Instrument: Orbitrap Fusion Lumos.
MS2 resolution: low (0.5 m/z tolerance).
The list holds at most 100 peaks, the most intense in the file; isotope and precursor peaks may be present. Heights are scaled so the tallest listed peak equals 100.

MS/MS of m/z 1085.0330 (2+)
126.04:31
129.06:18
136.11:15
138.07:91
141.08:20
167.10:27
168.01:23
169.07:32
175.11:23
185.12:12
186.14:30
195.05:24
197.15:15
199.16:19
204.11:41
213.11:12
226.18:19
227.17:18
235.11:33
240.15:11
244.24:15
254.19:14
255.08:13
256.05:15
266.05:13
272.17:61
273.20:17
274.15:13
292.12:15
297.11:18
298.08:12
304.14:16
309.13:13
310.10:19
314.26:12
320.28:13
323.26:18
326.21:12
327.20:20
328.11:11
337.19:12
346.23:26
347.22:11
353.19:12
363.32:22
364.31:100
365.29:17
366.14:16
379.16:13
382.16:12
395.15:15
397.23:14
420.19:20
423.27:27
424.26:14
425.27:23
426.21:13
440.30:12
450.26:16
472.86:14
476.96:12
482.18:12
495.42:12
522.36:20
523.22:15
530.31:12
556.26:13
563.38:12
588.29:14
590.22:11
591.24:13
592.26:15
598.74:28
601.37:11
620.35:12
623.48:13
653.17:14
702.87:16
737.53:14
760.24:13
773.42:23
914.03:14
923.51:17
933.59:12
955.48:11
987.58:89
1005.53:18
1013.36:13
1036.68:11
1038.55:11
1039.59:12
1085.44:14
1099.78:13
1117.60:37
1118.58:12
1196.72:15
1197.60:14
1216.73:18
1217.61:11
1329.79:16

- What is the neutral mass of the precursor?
  Mass (neutral) 2168.051 Da, computed as (m/z − 1.00728) × 2.

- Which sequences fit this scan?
  LLHPS(ph)PDLVSQEATLSEPR
Assignment confidence: confident, 98%

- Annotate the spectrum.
  m/z 175.11: y(1)
m/z 199.16: a(2)
m/z 227.17: b(2)
m/z 254.19: y(2)-H2O
m/z 272.17: y(2)
m/z 346.23: b(3)-H2O
m/z 364.31: b(3)
m/z 365.29: b(3) isotope
m/z 530.31: b(5)-H3PO4
m/z 601.37: y(5)
m/z 773.42: y(7)
m/z 1117.60: y(10)
m/z 1118.58: y(10) isotope
m/z 1216.73: y(11)
m/z 1217.61: y(11) isotope
m/z 1329.79: y(12)

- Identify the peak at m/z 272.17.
  The ion y(2) accounts for m/z 272.17: the last 2 residues (PR), charge 1+.

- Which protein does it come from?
  C-Maf-inducing protein (Cmip, Q9D486), residues 373 to 391.

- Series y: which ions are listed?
  y1, y2, y5, y7, y10, y11 and y12.

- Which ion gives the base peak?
  At m/z 364.31: b(3), corresponding to the first 3 residues (LLH), charge 1+.